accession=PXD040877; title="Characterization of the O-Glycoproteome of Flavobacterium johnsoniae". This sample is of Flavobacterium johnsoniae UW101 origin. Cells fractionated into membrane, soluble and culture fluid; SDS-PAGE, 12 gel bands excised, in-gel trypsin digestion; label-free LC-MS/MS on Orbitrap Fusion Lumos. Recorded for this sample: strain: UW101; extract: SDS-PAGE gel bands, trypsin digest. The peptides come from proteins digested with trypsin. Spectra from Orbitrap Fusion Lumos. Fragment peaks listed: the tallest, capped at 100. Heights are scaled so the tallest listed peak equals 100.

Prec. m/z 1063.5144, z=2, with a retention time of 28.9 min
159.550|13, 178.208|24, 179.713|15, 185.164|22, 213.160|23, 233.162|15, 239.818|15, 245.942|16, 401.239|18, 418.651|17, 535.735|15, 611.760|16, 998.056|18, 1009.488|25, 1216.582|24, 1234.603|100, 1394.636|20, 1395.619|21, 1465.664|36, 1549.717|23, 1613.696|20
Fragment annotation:
* 1009.488 = y9
* 1234.603 = y11 +PQ
* 1394.636 = y12 +C(cam)
* 1465.664 = y13 +A
* 213.160 = b2 +VI
* 401.239 = b4 +ST
* 1216.582 = y11-H2O
* 185.164 = a2
Best candidate: VISTLM(ox)AC(cam)PQGNKEGEFTK
Chance of being right: 90%
Calculated mass: 2125.0184 Da | Mass error: -1.9 ppm | Share of listed intensity explained: 54% | Backbone bonds with an ion: 6 of 18 | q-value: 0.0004 | Precursor neutral mass: 2125.014 Da